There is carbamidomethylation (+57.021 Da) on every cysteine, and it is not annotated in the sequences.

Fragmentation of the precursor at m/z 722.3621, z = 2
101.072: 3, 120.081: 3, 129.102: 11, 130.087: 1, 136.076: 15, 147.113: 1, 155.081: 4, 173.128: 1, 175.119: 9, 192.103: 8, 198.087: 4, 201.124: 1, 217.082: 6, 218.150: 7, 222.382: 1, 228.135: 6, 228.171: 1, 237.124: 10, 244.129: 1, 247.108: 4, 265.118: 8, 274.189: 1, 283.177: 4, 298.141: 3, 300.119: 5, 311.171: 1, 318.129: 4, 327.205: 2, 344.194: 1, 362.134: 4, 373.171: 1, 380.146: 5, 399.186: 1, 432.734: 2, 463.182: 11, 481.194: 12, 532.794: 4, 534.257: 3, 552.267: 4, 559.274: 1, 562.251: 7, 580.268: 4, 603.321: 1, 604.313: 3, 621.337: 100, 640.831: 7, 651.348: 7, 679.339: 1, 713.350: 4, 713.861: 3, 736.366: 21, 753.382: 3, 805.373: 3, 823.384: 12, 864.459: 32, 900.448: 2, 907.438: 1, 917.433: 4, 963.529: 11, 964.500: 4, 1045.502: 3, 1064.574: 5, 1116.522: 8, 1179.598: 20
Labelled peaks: y1 (175.119) | y2 (274.189) | y5 (621.337) | y6 (736.366) | y7 (864.459) | y7++ (432.734) | y8 (963.529) | y9 (1064.574) | y9++ (532.794) | y10 (1179.598) | y11++ (640.831) | b2 (265.118) | b3 (380.146) | b4 (481.194) | b5 (580.268) | b7 (823.384) | y3-NH3 (344.194) | y5-H2O (603.321) | y5-NH3 (604.313) | b2-H2O (247.108) | b3-H2O (362.134) | b4-H2O (463.182) | b5-H2O (562.251) | b7-H2O (805.373) | a2 (237.124) | a5 (552.267) | precursor-H2O++ (713.350) | internal TV-CO (173.128) | internal TV (201.124) | internal TD (217.082) | internal VK (228.171) | internal KD (244.129) | internal TDT-H2O (300.119) | internal TDT (318.129) | Y immonium (136.076)
Top candidate: YTDTVKDPYSVR - 0.99
Modifications: none
Monoisotopic mass: 1442.7042 Da
Intensity explained: 77%
Measured neutral mass: 1442.710 Da
Residues whose order the peaks leave open: P8-S10

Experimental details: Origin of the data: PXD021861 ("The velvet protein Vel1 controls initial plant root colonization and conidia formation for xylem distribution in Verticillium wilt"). Sample origin: Verticillium dahliae JR2. The sample: strain: JR2; material: mycelium; medium: potato dextrose medium; time: 72 h growth; extract: GFP-Trap affinity pull-down. The digesting enzyme was trypsin. Data were collected on Q Exactive HF. These are deconvoluted peaks, so an ion of higher charge, the precursor included, can appear at its 1+ m/z.